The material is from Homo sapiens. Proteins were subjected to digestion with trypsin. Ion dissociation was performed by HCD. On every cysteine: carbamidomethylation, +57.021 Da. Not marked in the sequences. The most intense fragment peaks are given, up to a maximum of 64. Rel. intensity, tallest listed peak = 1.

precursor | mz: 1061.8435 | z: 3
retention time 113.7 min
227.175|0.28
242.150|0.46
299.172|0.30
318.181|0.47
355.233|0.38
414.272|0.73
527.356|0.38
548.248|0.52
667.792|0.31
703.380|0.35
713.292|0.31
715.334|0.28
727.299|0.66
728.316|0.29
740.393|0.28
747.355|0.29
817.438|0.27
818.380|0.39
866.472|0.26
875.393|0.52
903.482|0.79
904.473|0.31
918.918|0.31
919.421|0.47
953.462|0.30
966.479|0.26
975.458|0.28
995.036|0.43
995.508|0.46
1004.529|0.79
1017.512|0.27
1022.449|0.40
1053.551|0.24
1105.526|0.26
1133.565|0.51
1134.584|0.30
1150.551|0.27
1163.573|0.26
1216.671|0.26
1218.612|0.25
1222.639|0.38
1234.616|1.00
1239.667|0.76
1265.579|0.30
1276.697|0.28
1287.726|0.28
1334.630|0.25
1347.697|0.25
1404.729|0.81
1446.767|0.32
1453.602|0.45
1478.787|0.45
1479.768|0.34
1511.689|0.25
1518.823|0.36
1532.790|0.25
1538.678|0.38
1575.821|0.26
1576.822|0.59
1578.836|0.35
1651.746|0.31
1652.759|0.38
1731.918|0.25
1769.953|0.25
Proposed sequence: ERFDPTQ[+0.9840]FQDCIIQGLTETGTDLEAVAK 0.90
Modifications: deamidation on Q7; Precursor error: +0.3 ppm; Matched intensity: 38%; Species: Homo sapiens
Peak annotations:
m/z 903.482: y_9
m/z 1004.529: y_10
m/z 1133.565: y_11
m/z 1234.616: y_12
m/z 1347.697: y_13
m/z 1404.729: y_14
m/z 1532.790: y_15
m/z 1017.512: y_19^2
m/z 548.248: b_4
m/z 875.393: b_7
m/z 713.292: b_11^2
m/z 1538.678: b_12
m/z 1651.746: b_13
m/z 918.918: b_15^2
m/z 975.458: b_16^2
m/z 242.150: int(AVA)
m/z 299.172: int(IQG)
m/z 355.233: int(IIQ)
m/z 919.421: b_15^2 iso1
m/z 1652.759: b_13 iso1